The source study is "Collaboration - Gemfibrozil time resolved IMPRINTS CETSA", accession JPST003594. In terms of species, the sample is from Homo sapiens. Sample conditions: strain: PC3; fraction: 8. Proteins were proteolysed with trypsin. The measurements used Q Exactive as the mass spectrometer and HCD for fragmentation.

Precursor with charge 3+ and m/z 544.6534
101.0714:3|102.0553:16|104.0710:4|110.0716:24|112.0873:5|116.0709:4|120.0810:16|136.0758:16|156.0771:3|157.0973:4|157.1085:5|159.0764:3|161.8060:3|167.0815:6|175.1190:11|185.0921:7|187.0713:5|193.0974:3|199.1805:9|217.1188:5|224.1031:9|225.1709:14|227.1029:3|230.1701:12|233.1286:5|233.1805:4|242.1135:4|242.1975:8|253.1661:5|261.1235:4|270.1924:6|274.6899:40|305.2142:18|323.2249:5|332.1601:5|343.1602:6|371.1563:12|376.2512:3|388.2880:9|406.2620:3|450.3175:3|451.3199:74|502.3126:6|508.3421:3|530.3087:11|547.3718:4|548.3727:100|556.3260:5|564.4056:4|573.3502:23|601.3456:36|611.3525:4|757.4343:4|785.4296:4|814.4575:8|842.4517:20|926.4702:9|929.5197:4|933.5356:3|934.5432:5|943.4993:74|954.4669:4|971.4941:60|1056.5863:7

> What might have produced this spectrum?
RIPYAPSGEIPK(tmtpro)
Confidence: 99%

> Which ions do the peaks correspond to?
- y1, 451.3199
- y2, 548.3727
- y2²⁺, 274.6899
- b2, 270.1924
- b4, 530.3087
- b5, 601.3456
- b7, 785.4296
- b8, 842.4517
- b9, 971.4941
- b2-NH3, 253.1661
- b3-H2O²⁺, 175.1190
- b9-NH3, 954.4669
- a2, 242.1975
- a4, 502.3126
- a5, 573.3502
- a7, 757.4343
- a8, 814.4575
- a9, 943.4993
- internal PS-CO, 157.0973
- internal GE-CO, 159.0764
- internal PS-H2O, 167.0815
- internal PS, 185.0921
- internal GE, 187.0713
- internal PSG-H2O, 224.1031
- internal PY-CO, 233.1286
- internal PSG, 242.1135
- internal PY, 261.1235
- internal PYA, 332.1601
- internal PSGE, 371.1563
- Imm-E, 102.0553
- Imm-R-NH3, 112.0873
- Imm-Y, 136.0758
- tag ion, 305.2142

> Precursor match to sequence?
theoretical_mz=544.6529; error=+1.0 ppm.

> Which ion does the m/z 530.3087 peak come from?
The m/z 530.3087 peak is b4, meaning the first 4 residues (RIPY), charge 1+.